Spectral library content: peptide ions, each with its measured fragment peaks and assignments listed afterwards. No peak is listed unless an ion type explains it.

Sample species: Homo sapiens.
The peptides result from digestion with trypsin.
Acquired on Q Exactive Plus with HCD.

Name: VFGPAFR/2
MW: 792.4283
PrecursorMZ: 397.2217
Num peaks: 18
112.09 1 R-NH3 immonium
120.08 100 F immonium
127.09 1 int. GP-CO
155.08 3 int. GP
158.09 2 y1-NH3
175.12 19 y1
219.15 28 a2
226.12 3 int. GPA
245.64 7 y4^2
247.14 5 b2
305.16 2 y2-NH3
322.19 2 y2
373.18 1 int. FGPA
393.22 4 y3
490.28 7 y4
530.27 5 y5-NH3
547.30 58 y5
694.37 19 y6
Reliability: firm, 99%

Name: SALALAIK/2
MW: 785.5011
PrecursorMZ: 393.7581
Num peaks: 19
129.10 17 y1-H2O
130.09 13 y1-NH3
131.08 99 a2
147.11 23 y1
157.13 100 int. AL-CO
159.08 30 b2
185.13 27 int. AL
242.19 2 y2-H2O
254.15 2 b3-H2O
256.17 26 int. ALA
260.20 26 y2
272.16 4 b3
298.21 15 int. LAL
331.24 17 y3
369.25 25 int. ALAL
444.32 19 y4
515.36 42 y5
628.44 37 y6
699.47 3 y7
Reliability: firm, 99%

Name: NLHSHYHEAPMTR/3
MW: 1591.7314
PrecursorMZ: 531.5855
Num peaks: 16
102.06 13 E immonium
110.07 100 H immonium
136.08 34 Y immonium
175.12 37 y1
200.14 59 a2
225.10 14 int. HS
252.63 9 y4^2
421.20 30 y7^2
455.87 12 y11^3
502.74 10 y8^2
504.26 44 y4
575.30 17 y5
614.78 41 y10^2
683.31 15 y11^2
704.34 37 y6
841.40 9 y7
Reliability: firm, 99%